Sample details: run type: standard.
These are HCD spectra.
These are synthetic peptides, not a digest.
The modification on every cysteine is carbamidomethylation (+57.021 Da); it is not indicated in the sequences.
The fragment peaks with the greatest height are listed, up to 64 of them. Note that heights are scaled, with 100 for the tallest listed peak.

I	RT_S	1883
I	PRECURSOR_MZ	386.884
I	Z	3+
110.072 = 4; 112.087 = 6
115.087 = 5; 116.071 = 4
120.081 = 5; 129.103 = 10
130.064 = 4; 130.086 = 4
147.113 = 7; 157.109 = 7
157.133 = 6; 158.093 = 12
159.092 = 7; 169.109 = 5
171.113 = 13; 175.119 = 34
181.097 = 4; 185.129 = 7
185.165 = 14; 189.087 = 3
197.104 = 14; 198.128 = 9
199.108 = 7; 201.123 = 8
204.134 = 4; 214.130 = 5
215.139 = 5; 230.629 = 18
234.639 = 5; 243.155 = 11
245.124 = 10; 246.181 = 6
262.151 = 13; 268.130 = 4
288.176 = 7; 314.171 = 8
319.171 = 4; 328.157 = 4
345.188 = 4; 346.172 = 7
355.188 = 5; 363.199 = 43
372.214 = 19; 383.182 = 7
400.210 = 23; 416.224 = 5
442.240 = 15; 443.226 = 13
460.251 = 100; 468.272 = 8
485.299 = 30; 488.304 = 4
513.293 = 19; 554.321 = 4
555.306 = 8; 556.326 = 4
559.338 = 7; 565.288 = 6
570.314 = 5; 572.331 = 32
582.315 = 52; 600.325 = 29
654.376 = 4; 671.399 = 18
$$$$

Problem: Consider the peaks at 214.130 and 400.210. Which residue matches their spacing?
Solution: gap=186.080; residue=tryptophan (W); residue mass=186.079

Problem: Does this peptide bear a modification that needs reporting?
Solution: No reportable modification.

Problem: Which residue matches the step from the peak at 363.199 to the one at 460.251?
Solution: It works out to 97.052, which fits proline (P) (residue mass 97.053).

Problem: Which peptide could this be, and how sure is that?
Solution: RGWLSVPTSR
Estimated confidence: confident

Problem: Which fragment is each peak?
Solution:
mz,ion
112.09,R-NH3 immonium
157.11,y1-H2O
158.09,y1-NH3
159.09,W immonium
171.11,int PT-CO
175.12,y1
181.10,int PT-H2O
189.09,int TS
197.10,b2-NH3
199.11,int PT
201.12,int LS
214.13,b2
230.63,y4++
245.12,y2-NH3
262.15,y2
345.19,y3-H2O
346.17,y3-NH3
363.20,y3
372.21,a3
383.18,b3-NH3
400.21,b3
442.24,y4-H2O
443.23,y4-NH3
460.25,y4
485.30,a4
513.29,b4
572.33,a5
582.32,b5-H2O
600.33,b5

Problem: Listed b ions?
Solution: b2, b3, b4 and b5.

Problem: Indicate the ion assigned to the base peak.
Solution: The signal at m/z 460.251 is annotated y4: the last 4 residues (PTSR), charge 1+.

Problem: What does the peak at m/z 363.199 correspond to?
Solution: The peak at m/z 363.199 is the ion y3, which here means the last 3 residues (TSR), charge 1+.